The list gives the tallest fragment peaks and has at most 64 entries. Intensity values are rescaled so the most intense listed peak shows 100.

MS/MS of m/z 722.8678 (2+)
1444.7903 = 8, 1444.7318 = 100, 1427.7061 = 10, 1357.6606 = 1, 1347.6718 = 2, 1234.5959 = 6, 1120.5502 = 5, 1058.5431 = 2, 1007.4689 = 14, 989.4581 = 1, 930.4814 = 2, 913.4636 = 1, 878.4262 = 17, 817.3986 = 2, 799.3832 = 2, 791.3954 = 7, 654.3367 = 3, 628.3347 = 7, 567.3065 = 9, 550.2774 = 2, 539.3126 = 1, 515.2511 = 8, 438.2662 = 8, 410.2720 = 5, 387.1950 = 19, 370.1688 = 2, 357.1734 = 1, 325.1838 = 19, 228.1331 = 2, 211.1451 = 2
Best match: PLNLESYLQPDR
Est. probability: 0.99
Modified residues: none
Calculated mass: 1443.7358 Da
Precursor error: -10.2 ppm
Share of listed intensity explained: 92%
Bonds covered: 9 of 11
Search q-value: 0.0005
Observed mass: 1443.721 Da
Specificity: one end was not made by the enzyme
Stretches of unproven order: P10-R12
Assigned peaks:
1444.7903 = 8 = none, 1444.7318 = 100 = prec, 1427.7061 = 10 = none, 1357.6606 = 1 = none, 1347.6718 = 2 = y11, 1234.5959 = 6 = y10, 1120.5502 = 5 = y9, 1058.5431 = 2 = b9, 1007.4689 = 14 = y8, 989.4581 = 1 = y8-H2O, 930.4814 = 2 = b8, 913.4636 = 1 = b8-NH3, 878.4262 = 17 = y7, 817.3986 = 2 = b7, 799.3832 = 2 = b7-H2O, 791.3954 = 7 = y6, 654.3367 = 3 = b6, 628.3347 = 7 = y5, 567.3065 = 9 = b5, 550.2774 = 2 = b5-NH3, 539.3126 = 1 = a5, 515.2511 = 8 = y4, 438.2662 = 8 = b4, 410.2720 = 5 = a4, 387.1950 = 19 = y3, 370.1688 = 2 = y3-NH3, 357.1734 = 1 = int(NLE), 325.1838 = 19 = b3, 228.1331 = 2 = int(LN), 211.1451 = 2 = none

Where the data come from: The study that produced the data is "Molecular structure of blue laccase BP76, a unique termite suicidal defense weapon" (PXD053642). In terms of species, the sample is from Neocapritermes taracua. Recorded for this sample: material: purified blue laccase BP76 protein; extract: LysC and trypsin digest. Enzyme: trypsin. The mass spectrometer used for acquisition was timsTOF SCP.